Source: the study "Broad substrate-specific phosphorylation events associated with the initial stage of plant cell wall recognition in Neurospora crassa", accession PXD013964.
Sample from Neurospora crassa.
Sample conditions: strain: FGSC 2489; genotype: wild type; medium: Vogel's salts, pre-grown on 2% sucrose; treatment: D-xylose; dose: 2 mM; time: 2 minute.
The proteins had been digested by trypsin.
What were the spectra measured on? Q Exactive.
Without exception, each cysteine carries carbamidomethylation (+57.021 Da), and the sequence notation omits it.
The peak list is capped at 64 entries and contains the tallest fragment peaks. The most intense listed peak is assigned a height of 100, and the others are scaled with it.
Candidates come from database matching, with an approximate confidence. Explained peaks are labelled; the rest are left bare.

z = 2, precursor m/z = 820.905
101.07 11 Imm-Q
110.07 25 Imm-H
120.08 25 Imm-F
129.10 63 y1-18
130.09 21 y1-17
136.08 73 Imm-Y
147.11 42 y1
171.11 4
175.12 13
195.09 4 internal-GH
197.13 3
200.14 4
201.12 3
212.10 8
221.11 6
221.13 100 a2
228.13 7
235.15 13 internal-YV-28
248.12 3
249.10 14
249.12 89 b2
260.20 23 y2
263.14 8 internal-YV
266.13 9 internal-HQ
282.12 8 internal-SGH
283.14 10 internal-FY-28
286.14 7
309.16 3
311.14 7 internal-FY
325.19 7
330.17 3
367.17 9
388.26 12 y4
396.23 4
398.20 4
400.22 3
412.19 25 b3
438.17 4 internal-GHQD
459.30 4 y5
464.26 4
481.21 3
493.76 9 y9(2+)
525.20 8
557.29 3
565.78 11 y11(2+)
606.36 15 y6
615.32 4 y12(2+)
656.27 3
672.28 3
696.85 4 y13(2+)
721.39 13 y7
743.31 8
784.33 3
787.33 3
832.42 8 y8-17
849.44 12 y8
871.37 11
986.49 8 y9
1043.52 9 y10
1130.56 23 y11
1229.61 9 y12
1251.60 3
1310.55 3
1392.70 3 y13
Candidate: TFYVSGHQDFAGALK
ID confidence: high, 99%
Modified residues: none | Calculated monoisotopic mass: 1639.7995 Da | Bonds covered: 12 of 14 | Source protein: Small ribosomal subunit protein bS21m (mrp21, Q7SAJ1) | Precursor neutral mass: 1639.795 Da | Order not fixed by the main ion series: T1-F2, G12-A13